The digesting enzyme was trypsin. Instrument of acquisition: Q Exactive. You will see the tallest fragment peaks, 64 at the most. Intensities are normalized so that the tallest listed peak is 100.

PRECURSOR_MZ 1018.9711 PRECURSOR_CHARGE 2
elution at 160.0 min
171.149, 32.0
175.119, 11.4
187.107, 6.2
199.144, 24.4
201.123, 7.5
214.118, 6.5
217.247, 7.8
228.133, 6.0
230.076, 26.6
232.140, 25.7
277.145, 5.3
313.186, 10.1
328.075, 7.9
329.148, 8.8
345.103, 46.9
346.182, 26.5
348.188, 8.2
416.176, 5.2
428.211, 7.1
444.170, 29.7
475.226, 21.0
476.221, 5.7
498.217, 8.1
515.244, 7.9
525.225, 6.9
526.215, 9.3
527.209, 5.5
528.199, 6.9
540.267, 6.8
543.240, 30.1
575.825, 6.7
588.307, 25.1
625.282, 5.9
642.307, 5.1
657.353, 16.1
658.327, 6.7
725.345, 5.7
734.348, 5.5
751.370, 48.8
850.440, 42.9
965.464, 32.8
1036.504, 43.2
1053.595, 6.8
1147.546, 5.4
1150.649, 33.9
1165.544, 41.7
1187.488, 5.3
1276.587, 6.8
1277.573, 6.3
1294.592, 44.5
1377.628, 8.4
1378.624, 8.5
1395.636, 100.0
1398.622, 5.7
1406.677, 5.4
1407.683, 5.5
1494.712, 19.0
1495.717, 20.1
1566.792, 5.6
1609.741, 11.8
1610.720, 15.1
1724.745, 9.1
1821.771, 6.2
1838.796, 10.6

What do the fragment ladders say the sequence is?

The uncharged mass of the precursor at m/z 1018.9711 (2+) is 2035.928 Da.

y ions: C-terminus first, starting mass water plus a proton (19.018):
y1 175.119: +156.101 = R
y2 232.140: +57.021 = G
y3 346.182: +114.042 = N
y4 475.226: +129.044 = E
y5 588.307: +113.081 = L/I
y6 751.370: +163.063 = Y
y7 850.440: +99.070 = V
y8 965.464: +115.024 = D
y9 1036.504: +71.040 = A
y10 1165.544: +129.040 = E
y11 1294.592: +129.048 = E
y12 1395.636: +101.044 = T
y13 1494.712: +99.076 = V
y14 1609.741: +115.029 = D
y16 1838.796: +229.055 = possibly D + N (order not shown)
Delta mass, final y ion to intact peptide (MH+): 198.14 = a mass that would fit V + V

b-ion series, N-terminus onward, starting at 1.007 (a proton):
b2 199.144: +198.137 = a mass that would fit V + V
b3 313.186: +114.042 = N
b4 428.211: +115.025 = D
b5 543.240: +115.029 = D
b6 642.307: +99.067 = V

That gives [198.137 Da]NDDVTEEADVYLENGR; these steps do not settle the rest. I and L are not distinguished.

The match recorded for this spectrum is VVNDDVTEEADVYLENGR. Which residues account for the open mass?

VV weighs 198.137, for the gap of 198.137.
Total: 2035.933 Da calculated, 2035.928 Da from the precursor.

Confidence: very strong, 99%
Peak labels: y12+ (1395.64), y6+ (751.37), internal NDD (345.10), y11+ (1294.59), y9+ (1036.50), y7+ (850.44), y10+ (1165.54), y8+ (965.46), a2+ (171.15), b5+ (543.24), internal VNDD (444.17), internal ND (230.08), y3+ (346.18), y2+ (232.14), y5+ (588.31), b2+ (199.14), y4+ (475.23), y13+ 13C (1495.72), y13+ (1494.71), y14+ (1609.74), y1+ (175.12), y16+ (1838.80), b3+ (313.19), b5-NH3+ (526.22), y15+ (1724.75), y12-NH3+ (1378.62), y12-H2O+ (1377.63), a5+ (515.24), internal VT (201.12), b4+ (428.21), b5-H2O+ (525.23), y11-H2O+ (1276.59), internal VN (214.12), y11-NH3+ (1277.57), y16-NH3+ (1821.77), b6-NH3+ (625.28), b7-H2O+ (725.35), y6-NH3+ (734.35), y10-H2O+ (1147.55), b6+ (642.31)